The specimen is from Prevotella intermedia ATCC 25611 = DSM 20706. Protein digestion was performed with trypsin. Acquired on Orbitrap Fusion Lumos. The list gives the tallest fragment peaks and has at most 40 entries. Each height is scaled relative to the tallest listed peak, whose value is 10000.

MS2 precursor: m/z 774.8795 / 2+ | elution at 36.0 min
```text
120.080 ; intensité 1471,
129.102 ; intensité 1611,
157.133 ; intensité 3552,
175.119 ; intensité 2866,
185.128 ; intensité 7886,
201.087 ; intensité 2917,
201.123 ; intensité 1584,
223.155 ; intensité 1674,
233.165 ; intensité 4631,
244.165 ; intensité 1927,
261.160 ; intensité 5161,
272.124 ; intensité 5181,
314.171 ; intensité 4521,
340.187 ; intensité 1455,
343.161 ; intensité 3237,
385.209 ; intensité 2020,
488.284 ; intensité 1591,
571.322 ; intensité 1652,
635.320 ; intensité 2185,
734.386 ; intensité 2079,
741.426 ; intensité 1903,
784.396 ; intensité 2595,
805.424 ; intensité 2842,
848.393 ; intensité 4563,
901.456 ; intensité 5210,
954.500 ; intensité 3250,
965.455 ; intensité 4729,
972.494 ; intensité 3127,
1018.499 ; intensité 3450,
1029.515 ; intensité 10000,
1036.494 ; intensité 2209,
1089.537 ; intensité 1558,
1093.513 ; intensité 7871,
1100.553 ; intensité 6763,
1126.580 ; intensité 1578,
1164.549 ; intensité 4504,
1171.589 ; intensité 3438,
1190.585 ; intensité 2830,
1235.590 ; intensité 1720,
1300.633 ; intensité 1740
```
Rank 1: IAEAAGAC(cam)AVM(ox)ALER
Confidence in the match: 99%
Mods: carbamidomethylation on C8 and oxidation on M11 | Formula: C63H109N19O22S2 | Theoretical neutral mass: 1547.7436 Da | Matched intensity: 69% | Bond coverage: 11 of 14 | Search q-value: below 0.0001 | Protein: Pyridoxal 5'-phosphate synthase subunit PdxS (pdxS, A0A0S3UJQ7) | Organism: Prevotella intermedia | Precursor neutral mass: 1547.744 Da | Order not fixed by the main ion series: I1-A2, A12-E14
Labelled peaks: y10-CH4SO (1029.52); b2 (185.13); y10 (1093.51); y11-CH4SO (1100.55); y8-CH4SO (901.46); AEA internal (272.12); y8 (965.46); b3 (314.17); y11 (1164.55); a2 (157.13); y12-CH4SO (1171.59); AEAA internal (343.16); y9-CH4SO (972.49); y1 (175.12); y7 (805.42); y9 (1036.49); y5 (635.32); y6 (734.39); b4 (385.21); y7-CH4SO (741.43); y13-CH4SO (1300.63); y12 (1235.59); y5-CH4SO (571.32); y4 (488.28)
Further peaks fit a co-eluting peptide: LFVTAGLGGM(ox)SGAQPK/2 at m/z 775.40, with y2 (244.17); b2 (261.16); y9 (848.39); y11 (1018.50); y12 (1089.54); y13 (1190.59)